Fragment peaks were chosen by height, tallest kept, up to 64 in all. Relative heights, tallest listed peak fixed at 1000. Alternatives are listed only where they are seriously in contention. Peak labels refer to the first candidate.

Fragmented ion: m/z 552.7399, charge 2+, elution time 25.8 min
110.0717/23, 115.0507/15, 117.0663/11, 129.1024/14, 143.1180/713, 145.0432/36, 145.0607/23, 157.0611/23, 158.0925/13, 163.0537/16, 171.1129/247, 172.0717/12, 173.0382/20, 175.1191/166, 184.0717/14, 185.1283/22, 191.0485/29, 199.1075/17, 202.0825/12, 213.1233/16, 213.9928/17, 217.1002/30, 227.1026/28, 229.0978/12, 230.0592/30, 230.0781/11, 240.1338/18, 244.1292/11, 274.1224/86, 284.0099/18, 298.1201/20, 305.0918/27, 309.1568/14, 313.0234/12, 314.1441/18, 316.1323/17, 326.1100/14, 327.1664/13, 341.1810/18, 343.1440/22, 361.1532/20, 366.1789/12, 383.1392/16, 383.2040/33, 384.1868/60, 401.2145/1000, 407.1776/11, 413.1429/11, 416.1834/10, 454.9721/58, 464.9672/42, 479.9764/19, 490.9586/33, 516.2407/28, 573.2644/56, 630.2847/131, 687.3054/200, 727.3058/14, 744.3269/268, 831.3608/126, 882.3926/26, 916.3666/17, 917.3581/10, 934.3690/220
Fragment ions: 175.1191 y1 | 401.2145 y3 | 516.2407 y4 | 573.2644 y5 | 630.2847 y6 | 687.3054 y7 | 744.3269 y8 | 831.3608 y9 | 416.1834 y9(2+) | 274.1224 b2 | 361.1532 b3 | 158.0925 y1-NH3 | 383.2040 y3-H2O | 384.1868 y3-NH3 | 727.3058 y8-NH3 | 407.1776 y9-H2O(2+) | 343.1440 b3-H2O | 115.0507 internal GG | 117.0663 internal SG-CO | 145.0607 internal SG | 172.0717 internal GGG | 184.0717 internal SGG-H2O | 199.1075 internal PE-CO | 202.0825 internal SGG | 227.1026 internal PE | 230.0781 internal GGD | 305.0918 internal C[+57.0215]SG
Candidate: IC[+57.0215]SGGGGDPER (prob. 99%)
Chemical formula: C42H69N15O18S
Monoisotopic mass: 1103.4666 Da
Mass error: -1.2 ppm
Matched intensity: 56%
Bond coverage: 8 of 10
Measured neutral mass: 1103.465 Da

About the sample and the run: Organism(s): Homo sapiens. Acquired with HCD fragmentation.